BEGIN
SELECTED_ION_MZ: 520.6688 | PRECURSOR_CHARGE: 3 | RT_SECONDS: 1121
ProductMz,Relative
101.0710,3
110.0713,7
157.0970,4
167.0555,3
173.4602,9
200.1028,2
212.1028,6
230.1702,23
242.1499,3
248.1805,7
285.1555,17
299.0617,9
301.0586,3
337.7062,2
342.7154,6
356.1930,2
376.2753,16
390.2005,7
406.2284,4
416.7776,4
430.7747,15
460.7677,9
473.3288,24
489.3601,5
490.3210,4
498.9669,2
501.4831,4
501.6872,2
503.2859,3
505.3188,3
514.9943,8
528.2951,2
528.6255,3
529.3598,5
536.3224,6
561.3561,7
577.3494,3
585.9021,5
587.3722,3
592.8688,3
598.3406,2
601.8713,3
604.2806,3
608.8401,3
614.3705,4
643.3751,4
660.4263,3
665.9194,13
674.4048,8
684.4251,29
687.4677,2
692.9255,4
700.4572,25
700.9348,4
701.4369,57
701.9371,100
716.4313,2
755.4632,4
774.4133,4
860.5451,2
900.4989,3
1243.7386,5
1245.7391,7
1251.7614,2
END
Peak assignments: y1 at 376.2753, y2 at 489.3601, y4 at 700.4572, y5^2 at 529.3598, y6^2 at 585.9021, b1 at 390.2005, b2 at 503.2859, b3 at 860.5451, b3^2 at 430.7747, b5^2 at 536.3224, b6^2 at 592.8688, prec-NH3^3 at 514.9943, cleaved tag at 230.1702
Peptide: (+229.16)-C(+57.02)IK(+229.16)PNLK(+229.16) (confidence 98%)
Chemical formula: C62[13C]12H129N14[15N]3O16S
Precursor mass error: +0.5 ppm
Bond coverage: 5 of 6
From protein: Unconventional myosin-VI (MYO6, Q9UM54)

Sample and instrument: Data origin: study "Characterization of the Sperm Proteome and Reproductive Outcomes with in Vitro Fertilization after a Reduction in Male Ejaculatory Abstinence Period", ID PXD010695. The biological source of the sample is Homo sapiens. Sample details: material: sperm from semen; clinical group: normal. The proteins underwent trypsin digestion. The instrument was Orbitrap Fusion, and the fragmentation method was HCD.